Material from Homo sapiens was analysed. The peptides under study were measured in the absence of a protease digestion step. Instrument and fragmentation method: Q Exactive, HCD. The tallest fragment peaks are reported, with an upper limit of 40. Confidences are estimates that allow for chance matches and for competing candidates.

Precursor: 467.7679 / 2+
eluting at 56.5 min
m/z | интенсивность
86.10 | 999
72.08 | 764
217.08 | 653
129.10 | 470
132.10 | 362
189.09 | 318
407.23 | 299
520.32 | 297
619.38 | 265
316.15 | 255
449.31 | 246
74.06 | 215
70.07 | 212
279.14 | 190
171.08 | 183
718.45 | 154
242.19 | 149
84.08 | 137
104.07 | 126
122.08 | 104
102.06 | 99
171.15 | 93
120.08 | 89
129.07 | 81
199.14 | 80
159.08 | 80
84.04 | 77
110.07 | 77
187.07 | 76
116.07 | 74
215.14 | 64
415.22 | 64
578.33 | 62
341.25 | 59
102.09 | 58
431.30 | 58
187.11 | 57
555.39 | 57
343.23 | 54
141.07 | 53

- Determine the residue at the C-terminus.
  The residue is leucine or isoleucine (L/I).

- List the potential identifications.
  TDVVIKM[+15.9949]L
How sure: 0.99
Not ruled out: none in contention

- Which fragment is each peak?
  y(1) +L 132.10; y(2) +M[+15.9949] 279.14; y(3) +K 407.23; y(4) +I 520.32; y(5) +V 619.38; y(6) +V 718.45; b(2) +TD 217.08; b(3) +V 316.15; b(4) +V 415.22; y(2)-CH4SO 215.14; y(3)-CH4SO 343.23; y(5)-CH4SO 555.39; a(1) 74.06; a(2) 189.09; int VV-CO 171.15; int VV 199.14; int IK 242.19; int VIK 341.25; V immonium 72.08; K-NH3 immonium 84.08; L/I immonium 86.10

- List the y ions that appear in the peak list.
  y1, y2, y3, y4, y5 and y6.

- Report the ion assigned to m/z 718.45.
  m/z 718.45 is assigned as y(6), that is, the last 6 residues (VVIKML), charge 1+.